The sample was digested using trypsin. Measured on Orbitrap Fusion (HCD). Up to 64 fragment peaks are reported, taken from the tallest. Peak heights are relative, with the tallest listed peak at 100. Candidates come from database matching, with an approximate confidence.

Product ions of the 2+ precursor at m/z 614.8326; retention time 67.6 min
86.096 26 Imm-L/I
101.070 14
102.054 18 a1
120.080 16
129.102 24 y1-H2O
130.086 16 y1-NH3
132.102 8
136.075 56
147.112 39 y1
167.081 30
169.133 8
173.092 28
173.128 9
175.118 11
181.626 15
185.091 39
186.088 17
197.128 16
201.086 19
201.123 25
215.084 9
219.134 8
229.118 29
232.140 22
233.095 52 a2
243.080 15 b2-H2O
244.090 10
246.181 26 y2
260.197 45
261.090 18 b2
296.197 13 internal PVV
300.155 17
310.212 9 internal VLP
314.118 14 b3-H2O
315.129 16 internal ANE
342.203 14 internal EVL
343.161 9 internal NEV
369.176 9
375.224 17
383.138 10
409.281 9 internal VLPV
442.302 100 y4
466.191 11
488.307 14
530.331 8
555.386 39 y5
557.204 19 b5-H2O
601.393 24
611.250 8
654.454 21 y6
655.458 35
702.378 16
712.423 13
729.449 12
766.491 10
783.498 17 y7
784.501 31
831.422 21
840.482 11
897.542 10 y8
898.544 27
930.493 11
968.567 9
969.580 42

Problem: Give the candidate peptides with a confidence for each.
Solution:
1. EMANEVLPVVK (0.99)

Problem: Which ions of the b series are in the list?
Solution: b2.

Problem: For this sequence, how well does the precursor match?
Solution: -2.2 ppm, based on a calculated m/z of 614.8339.